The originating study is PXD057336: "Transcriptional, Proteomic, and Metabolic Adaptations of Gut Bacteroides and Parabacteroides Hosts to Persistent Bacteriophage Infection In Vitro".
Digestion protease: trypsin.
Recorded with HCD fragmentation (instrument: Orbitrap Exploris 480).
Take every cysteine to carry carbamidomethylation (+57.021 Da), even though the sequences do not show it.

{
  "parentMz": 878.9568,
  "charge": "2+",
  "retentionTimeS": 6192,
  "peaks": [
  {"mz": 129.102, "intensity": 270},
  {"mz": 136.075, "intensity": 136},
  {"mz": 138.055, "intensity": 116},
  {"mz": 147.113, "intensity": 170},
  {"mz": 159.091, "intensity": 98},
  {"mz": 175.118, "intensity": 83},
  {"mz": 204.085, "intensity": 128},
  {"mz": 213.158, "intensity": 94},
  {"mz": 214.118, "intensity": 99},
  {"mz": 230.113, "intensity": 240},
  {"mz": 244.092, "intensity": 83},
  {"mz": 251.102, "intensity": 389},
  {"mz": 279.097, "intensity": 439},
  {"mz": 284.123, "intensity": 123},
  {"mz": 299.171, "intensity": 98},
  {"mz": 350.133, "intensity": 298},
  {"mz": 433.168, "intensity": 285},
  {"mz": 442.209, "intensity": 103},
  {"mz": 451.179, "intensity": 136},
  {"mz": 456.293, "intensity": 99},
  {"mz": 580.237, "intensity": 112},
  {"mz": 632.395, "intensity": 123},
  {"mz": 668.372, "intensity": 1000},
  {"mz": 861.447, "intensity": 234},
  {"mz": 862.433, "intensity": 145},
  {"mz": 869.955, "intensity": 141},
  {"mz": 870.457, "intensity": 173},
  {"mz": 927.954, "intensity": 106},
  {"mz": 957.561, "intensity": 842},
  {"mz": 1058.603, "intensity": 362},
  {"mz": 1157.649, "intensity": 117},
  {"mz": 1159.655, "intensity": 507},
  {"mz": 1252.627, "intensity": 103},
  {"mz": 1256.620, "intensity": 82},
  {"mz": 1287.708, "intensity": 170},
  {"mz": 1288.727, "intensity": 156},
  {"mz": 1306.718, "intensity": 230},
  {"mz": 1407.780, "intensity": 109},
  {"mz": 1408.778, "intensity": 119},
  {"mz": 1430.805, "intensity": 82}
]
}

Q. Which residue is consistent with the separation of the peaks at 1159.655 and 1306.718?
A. Observed 147.063, residue mass 147.068, matched to phenylalanine (F).

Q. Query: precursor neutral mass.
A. 1755.899 Da, from (m/z − 1.00728) × 2.

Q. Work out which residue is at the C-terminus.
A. Residue: lysine (K).

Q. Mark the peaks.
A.
147.11	y1 +K
632.40	y6
957.56	y9 +PLD
1058.60	y10 +T
1159.66	y11 +T
1306.72	y12 +F
1407.78	y13 +T
279.10	b2 +DY
350.13	b3 +A
451.18	b4 +T
129.10	y1-H2O
1288.73	y12-H2O
433.17	b4-H2O
580.24	b5-H2O
251.10	a2
869.96	precursor-H2O++
136.08	immonium Y
870.46	precursor-H2O++ isotope
1408.78	y13 isotope

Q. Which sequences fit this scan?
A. DYATFTTPLDGTTLLK
Match confidence: 0.99

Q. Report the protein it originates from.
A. DNA topoisomerase (HMPREF2531_05158, A0A139KNU2, Bacteroides intestinalis), residues 363 to 378 (not unique: other genes encoding it, 2).